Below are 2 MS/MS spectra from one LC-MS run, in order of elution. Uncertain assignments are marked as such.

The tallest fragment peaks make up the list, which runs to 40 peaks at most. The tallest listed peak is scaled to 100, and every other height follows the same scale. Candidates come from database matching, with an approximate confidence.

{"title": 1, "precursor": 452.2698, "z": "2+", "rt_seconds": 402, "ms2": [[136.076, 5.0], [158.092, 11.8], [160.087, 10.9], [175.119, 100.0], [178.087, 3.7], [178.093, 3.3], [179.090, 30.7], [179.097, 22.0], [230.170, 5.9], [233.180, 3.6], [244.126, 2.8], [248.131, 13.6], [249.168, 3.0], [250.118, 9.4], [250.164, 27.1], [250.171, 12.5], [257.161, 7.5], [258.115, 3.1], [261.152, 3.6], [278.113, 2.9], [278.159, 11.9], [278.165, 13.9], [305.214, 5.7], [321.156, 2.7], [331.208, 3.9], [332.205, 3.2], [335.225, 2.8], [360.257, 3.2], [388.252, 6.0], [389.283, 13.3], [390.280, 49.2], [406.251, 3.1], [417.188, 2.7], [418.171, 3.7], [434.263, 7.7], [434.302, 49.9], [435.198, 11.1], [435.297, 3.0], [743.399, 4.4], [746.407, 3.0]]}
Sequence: unidentified

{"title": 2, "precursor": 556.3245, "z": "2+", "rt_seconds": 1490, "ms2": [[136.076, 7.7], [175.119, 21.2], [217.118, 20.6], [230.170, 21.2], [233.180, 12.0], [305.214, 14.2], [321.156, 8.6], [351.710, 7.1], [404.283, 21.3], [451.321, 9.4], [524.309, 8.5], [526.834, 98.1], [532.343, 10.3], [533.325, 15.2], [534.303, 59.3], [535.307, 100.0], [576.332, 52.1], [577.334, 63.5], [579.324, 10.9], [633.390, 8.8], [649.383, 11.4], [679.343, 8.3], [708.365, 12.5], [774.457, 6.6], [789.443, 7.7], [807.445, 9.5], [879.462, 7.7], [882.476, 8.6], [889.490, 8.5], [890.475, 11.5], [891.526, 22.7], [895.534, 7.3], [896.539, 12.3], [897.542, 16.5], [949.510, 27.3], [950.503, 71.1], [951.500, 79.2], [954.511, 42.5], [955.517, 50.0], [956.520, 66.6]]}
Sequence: [+304.2071]-VEVSAFR 0.45 or another sequence or form 0.55
Identified fragments:
* 175.119 = y1
* 579.324 = y5
* 708.365 = y6
* 404.283 = b1
* 533.325 = b2
* 305.214 = whole tag

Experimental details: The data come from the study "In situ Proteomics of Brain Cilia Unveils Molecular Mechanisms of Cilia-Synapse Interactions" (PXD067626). Organism: Mus musculus. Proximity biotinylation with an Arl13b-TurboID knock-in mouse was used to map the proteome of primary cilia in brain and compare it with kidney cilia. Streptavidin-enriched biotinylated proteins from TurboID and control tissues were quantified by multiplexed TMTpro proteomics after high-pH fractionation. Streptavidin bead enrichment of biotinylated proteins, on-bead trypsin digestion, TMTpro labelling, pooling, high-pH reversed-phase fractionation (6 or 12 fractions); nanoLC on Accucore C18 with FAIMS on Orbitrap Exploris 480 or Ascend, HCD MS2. The sample: extract: streptavidin-enriched biotinylated proteins; fraction: fraction 4. enzyme=trypsin. Fragmentation: HCD.